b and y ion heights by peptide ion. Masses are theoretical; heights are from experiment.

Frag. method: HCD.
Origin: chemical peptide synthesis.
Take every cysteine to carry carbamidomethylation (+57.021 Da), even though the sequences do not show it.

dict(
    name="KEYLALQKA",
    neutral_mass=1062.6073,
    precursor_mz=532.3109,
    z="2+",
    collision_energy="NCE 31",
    mzs=np.array([218.1499, 230.1499, 258.1448, 346.2085, 359.7103, 421.2082, 459.2926, 487.7871, 530.3297, 534.2922, 605.3293, 643.4138, 718.4134, 806.4771, 846.4720, 935.5197]),
    intensities=np.array([100, 3, 25, 28, 4, 21, 23, 3, 41, 24, 65, 29, 78, 72, 60, 59]),
    label=["y2", "y4^2", "b2", "y3", "b6^2", "b3", "y4", "b8^2", "y5", "b4", "b5", "y6", "b6", "y7", "b7", "y8"]
)

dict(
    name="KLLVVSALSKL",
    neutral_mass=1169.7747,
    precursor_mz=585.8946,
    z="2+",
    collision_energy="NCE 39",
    mzs=np.array([132.1019, 242.1863, 260.1969, 347.2289, 355.2704, 454.3388, 460.3130, 520.3474, 531.3501, 553.4072, 618.3821, 640.4392, 711.4763, 717.4505, 816.5189, 824.5604, 911.5924, 929.6030, 1042.6870]),
    intensities=np.array([13, 52, 100, 80, 49, 48, 35, 4, 23, 22, 48, 12, 45, 50, 49, 19, 25, 55, 18]),
    label=["y1", "b2", "y2", "y3", "b3", "b4", "y4", "b10^2", "y5", "b5", "y6", "b6", "b7", "y7", "y8", "b8", "b9", "y9", "y10"]
)

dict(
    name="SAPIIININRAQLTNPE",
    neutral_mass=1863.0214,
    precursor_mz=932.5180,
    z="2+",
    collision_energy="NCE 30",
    mzs=np.array([148.0604, 159.0764, 245.1132, 256.1292, 359.1561, 369.2133, 460.2038, 482.2973, 573.2878, 595.3813, 646.3777, 702.9197, 709.4243, 810.4650, 822.5084, 928.4847, 1042.5276, 1092.6523, 1155.6117, 1163.6896, 1269.6545, 1291.7480, 1382.7386, 1404.8322, 1495.8228, 1505.8799, 1619.9227]),
    intensities=np.array([1, 1, 100, 13, 12, 18, 1, 11, 2, 2, 2, 1, 2, 2, 1, 2, 9, 5, 6, 6, 19, 11, 18, 9, 8, 8, 19]),
    label=["y1", "b2", "y2", "b3", "y3", "b4", "y4", "b5", "y5", "b6", "b12^2", "b13^2", "b7", "b15^2", "b8", "y8", "y9", "b10", "y10", "b11", "y11", "b12", "y12", "b13", "y13", "b14", "b15"]
)

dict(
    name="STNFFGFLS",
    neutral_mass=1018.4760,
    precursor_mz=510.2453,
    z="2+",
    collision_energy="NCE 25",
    mzs=np.array([189.0870, 303.1299, 423.2238, 831.4036]),
    intensities=np.array([100, 26, 35, 51]),
    label=["b2", "b3", "y4", "y7"]
)

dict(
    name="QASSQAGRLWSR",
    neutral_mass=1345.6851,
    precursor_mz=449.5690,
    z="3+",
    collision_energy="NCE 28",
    mzs=np.array([175.1190, 200.1030, 262.1510, 359.2114, 374.1670, 387.7221, 423.2407, 448.2303, 487.2700, 530.7859, 561.3143, 574.3020, 586.7940, 609.8206]),
    intensities=np.array([5, 5, 2, 2, 2, 23, 69, 4, 42, 41, 4, 100, 2, 28]),
    label=["y1", "b2", "y2", "y5^2", "b4", "y6^2", "y7^2", "y3", "y8^2", "y9^2", "y4", "y10^2", "b11^2", "y11^2"]
)

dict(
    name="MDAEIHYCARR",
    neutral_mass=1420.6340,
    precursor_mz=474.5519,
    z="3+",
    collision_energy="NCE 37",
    mzs=np.array([175.1190, 247.0747, 318.1118, 363.1792, 402.2572, 431.7087, 488.2507, 552.7720, 562.2878, 588.2905, 645.8040, 725.3511, 862.4101]),
    intensities=np.array([82, 36, 11, 14, 3, 74, 64, 20, 12, 100, 83, 19, 10]),
    label=["y1", "b2", "b3", "y5^2", "y3", "y6^2", "y7^2", "y8^2", "y4", "y9^2", "y10^2", "y5", "y6"]
)